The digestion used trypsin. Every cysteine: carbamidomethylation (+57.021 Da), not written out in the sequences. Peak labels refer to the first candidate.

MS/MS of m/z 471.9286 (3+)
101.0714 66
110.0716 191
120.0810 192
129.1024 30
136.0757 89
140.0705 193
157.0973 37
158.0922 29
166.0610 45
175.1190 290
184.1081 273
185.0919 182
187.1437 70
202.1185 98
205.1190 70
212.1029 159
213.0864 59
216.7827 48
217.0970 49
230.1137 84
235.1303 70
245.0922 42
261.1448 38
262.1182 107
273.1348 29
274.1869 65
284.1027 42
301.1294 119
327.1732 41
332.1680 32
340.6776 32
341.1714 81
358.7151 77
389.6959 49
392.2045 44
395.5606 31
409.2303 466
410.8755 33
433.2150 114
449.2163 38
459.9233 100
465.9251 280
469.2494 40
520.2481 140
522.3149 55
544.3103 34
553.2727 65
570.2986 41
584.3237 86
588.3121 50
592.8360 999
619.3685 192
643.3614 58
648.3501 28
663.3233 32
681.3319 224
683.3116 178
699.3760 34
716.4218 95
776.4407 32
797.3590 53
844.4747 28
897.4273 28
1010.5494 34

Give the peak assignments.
{"175.1190": "y(1) +R", "409.2303": "y(3) +PH", "205.1190": "y(3)^2+", "522.3149": "y(4) +L", "619.3685": "y(5) +P", "716.4218": "y(6) +P", "358.7151": "y(6)^2+", "844.4747": "y(7) +Q", "544.3103": "y(9)^2+ +SR", "592.8360": "y(10)^2+ +P", "395.5606": "y(10)^3+", "643.3614": "y(11)^2+ +T", "230.1137": "b(2) +QT", "570.2986": "b(5) +PSR", "158.0922": "y(1)-NH3", "392.2045": "y(3)-NH3", "584.3237": "y(10)-NH3^2+", "212.1029": "b(2)-H2O", "213.0864": "b(2)-NH3", "553.2727": "b(5)-NH3", "681.3319": "b(6)-NH3", "340.6776": "b(6)-H2O^2+", "341.1714": "b(6)-NH3^2+", "389.6959": "b(7)-NH3^2+", "101.0714": "a(1)", "202.1185": "a(2)", "465.9251": "prec-H2O^3+", "157.0973": "int(PS-CO)", "185.0919": "int(PS)", "469.2494": "int(PSRQ)", "110.0716": "imm. H"}

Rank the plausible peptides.
QTPSRQPPLPHR
Reliability: very high
Alternatives: -
Probably mixed in: FNYSGSGGR, 2+, precursor 472.72. Ions: b(2) 262.1182, y(5) 433.2150, y(6) 520.2481, y(7) 683.3116, y(8) 797.3590